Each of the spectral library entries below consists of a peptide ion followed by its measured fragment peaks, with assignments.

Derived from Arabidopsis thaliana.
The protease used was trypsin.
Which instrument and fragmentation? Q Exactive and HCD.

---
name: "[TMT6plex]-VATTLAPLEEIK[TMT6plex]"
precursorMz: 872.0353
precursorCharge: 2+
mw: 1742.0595
mz: [173.456, 230.170, 248.180, 272.159, 301.242, 329.238, 340.185, 343.253, 376.275, 400.276, 489.360, 501.326, 507.222, 602.368, 603.379, 616.385, 618.406, 625.849, 697.444, 711.459, 715.451, 729.471, 747.443, 786.493, 850.014, 863.533, 941.551, 957.580, 998.574, 1028.626, 1141.713, 1242.752, 1254.718, 1343.799, 1344.786, 1414.856, 1585.964, 1586.927, 1587.950, 1588.954]
intensity: [26, 88, 12, 9, 24, 41, 8, 9, 56, 23, 29, 22, 9, 37, 12, 15, 20, 32, 11, 10, 53, 40, 13, 82, 11, 14, 9, 100, 11, 40, 12, 17, 13, 14, 12, 13, 20, 22, 11, 12]
ann: [null, "intact tag", null, null, "a1+", "b1+", "PLE internal", null, "y1+", "b2+", "y2+", "b3+", null, "b4+", null, null, "y3+", null, "b5-H2O+", null, "b5+", null, "y4+", "b6+", null, "p-NH3++", null, "y6+", null, "y7+", "y8+", "y9+", "b10+", "y10+", null, "y11+", null, null, null, null]
Match confidence: 0.99

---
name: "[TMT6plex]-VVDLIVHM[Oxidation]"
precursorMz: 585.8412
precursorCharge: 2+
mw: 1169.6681
mz: [110.071, 120.081, 156.077, 166.052, 173.455, 175.119, 183.112, 209.140, 220.107, 221.103, 230.170, 237.135, 239.113, 248.179, 285.101, 290.145, 301.243, 303.112, 329.238, 338.181, 365.237, 376.276, 402.178, 428.308, 503.321, 503.814, 542.331, 543.334, 553.841, 612.847, 628.423, 655.421, 656.417, 732.841, 741.507, 768.500, 769.501, 840.573, 867.566, 868.570]
intensity: [64, 5, 4, 8, 9, 5, 3, 4, 2, 7, 13, 10, 33, 6, 7, 3, 3, 38, 8, 5, 4, 6, 7, 5, 6, 4, 3, 49, 18, 3, 3, 5, 75, 2, 11, 7, 100, 5, 3, 63]
ann: ["imm. H", null, null, "y1+", null, null, null, "VH-CO internal", null, null, "intact tag", "VH internal", "y2-CH4SO+", null, "y2-H2O+", null, "a1+", "y2+", "b1+", "y3-CH4SO+", null, null, "y3+", "b2+", "b7++", null, null, "b3+", "p-CH4SO++", null, "a4+", null, "b4+", null, "a5+", null, "b5+", "a6+", null, "b6+"]
Match confidence: 0.99